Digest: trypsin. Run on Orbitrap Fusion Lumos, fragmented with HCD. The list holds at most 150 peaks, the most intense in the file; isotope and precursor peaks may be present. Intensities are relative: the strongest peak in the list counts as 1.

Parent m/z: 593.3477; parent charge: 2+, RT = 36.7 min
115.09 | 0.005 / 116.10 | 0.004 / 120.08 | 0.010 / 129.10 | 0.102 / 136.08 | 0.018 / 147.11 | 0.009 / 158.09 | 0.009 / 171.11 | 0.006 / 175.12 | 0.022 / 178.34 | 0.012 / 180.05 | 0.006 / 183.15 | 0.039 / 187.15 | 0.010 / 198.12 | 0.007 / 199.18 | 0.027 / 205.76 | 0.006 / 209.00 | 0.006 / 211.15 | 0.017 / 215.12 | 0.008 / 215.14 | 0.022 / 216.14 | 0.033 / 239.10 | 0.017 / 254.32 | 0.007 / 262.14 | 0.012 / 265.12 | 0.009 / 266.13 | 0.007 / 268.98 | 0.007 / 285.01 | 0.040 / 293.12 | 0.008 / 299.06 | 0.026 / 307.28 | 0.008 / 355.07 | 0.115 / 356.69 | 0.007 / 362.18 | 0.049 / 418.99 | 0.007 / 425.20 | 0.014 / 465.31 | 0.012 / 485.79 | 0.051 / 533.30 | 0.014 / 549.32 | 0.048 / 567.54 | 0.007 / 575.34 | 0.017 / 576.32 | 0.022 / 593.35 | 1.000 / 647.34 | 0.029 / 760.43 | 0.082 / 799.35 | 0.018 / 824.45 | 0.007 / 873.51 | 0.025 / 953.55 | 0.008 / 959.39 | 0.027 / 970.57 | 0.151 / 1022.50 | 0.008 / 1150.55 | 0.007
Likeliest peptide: SKPILNTGLDK
Estimated confidence: 0.90
Formula: C52H92N14O17; Monoisotopic mass: 1184.6765 Da; Precursor mass error: +3.7 ppm; Precursor neutral mass: 1184.681 Da; Order not fixed by the main ion series: S1-K2, T7-L9
Fragment ions:
y1-H2O	129.10
y1	147.11
b2-H2O	198.12
b2	216.14
y2	262.14
y9++	485.79
y5	533.30
y6	647.34
y7	760.43
y8	873.51
y9	970.57